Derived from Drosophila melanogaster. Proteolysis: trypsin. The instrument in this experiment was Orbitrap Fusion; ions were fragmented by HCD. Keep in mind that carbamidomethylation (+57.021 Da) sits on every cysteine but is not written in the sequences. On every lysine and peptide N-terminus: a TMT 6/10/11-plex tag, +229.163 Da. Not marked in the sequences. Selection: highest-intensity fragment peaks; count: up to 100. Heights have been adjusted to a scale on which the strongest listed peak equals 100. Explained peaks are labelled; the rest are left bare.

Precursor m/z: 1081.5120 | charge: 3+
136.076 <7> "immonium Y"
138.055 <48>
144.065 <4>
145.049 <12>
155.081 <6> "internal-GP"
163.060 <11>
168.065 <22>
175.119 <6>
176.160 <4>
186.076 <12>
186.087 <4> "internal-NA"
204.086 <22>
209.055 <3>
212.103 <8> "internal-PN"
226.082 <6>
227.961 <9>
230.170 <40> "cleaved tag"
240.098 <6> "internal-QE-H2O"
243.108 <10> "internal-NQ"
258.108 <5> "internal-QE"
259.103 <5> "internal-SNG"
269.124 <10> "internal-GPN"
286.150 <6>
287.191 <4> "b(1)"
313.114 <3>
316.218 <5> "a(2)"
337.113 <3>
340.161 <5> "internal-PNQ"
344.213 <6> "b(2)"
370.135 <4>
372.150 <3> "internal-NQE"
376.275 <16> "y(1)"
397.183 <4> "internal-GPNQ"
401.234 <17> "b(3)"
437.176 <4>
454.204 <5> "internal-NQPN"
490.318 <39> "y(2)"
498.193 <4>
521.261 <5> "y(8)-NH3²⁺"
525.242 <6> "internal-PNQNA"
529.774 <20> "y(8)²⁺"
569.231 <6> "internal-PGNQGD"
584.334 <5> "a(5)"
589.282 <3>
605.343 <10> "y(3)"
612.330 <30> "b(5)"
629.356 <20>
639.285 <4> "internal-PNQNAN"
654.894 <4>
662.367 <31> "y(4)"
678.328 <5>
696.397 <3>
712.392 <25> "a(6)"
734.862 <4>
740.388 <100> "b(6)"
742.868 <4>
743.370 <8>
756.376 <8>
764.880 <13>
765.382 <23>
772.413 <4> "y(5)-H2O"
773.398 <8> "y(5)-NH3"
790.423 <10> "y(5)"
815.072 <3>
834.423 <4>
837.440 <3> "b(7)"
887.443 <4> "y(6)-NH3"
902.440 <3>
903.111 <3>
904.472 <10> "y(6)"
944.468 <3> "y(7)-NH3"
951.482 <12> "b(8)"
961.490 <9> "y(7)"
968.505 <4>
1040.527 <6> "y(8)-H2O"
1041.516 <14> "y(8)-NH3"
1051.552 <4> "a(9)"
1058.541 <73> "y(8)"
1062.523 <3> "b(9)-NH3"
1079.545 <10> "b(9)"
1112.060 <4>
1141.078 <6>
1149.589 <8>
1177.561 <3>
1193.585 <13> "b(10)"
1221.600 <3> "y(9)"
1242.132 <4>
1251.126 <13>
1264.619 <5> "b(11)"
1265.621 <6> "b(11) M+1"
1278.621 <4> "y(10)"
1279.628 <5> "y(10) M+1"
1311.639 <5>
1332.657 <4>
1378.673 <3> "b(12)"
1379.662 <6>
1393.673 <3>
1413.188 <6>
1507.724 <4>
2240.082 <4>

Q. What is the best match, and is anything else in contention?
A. GGGPNQPNQNANQEQSNGYPGNQGDNK (prob. 99%)

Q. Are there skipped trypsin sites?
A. No, none.

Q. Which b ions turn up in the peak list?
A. b1, b2, b3, b5, b6, b7, b8, b9, b10, b11 and b12.